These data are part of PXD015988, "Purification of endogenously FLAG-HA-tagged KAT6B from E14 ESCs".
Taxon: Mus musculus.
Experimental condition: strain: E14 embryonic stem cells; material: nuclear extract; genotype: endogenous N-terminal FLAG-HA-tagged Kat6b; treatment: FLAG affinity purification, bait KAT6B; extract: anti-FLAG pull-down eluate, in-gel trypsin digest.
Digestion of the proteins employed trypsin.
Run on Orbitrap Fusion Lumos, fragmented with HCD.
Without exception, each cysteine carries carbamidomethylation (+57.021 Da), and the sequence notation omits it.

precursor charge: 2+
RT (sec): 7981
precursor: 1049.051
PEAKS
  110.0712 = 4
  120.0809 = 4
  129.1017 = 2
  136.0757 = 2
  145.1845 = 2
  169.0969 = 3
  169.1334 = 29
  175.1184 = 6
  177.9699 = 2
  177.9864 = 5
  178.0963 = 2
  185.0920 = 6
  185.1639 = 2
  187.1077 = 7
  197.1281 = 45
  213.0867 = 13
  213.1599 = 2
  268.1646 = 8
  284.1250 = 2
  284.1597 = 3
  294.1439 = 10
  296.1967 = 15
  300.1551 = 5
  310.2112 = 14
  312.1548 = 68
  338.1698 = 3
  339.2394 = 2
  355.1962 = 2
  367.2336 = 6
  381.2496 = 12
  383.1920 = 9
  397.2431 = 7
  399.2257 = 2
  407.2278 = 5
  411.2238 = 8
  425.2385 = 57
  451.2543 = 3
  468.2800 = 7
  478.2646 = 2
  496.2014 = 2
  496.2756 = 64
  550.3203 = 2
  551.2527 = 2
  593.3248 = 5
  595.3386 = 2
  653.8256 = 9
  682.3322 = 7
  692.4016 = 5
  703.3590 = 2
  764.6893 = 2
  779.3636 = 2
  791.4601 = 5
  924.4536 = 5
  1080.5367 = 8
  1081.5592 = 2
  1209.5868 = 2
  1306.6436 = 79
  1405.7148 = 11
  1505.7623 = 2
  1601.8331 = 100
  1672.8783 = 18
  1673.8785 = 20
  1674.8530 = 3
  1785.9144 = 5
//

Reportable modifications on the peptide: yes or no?
No, none.

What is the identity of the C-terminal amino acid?
Arginine [R].

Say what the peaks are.
mz,ion
1601.83,y14+
1306.64,y11+
312.15,b3+
496.28,b5+
425.24,b4+
197.13,int(PV)
169.13,int(PV-CO)
1673.88,y15+ iso1
1672.88,y15+
296.20,int(PVV)
310.21,int(PVL)
213.09,b2+
381.25,int(PVLA)
1405.71,y12+
294.14,b3-H2O+
653.83,y11++
383.19,int(VPEG)
268.16,int(APV)
397.24,a4+
468.28,a5+
682.33,y5+
175.12,y1+
185.09,a2+
367.23,int(APVV)
407.23,b4-H2O+
791.46,b8+
924.45,y7+
692.40,b7+
593.32,b6+
169.10,int(AP)
284.16,a3+
284.13,int(PEG)
1209.59,y10+
399.23,int(EGVL)
703.36,y12++
478.26,b5-H2O+
136.08,imm Y
185.16,int(VL-CO)
213.16,int(VL)

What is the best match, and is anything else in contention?
DPVLAPVVPEGVLEYCLAR (very strong)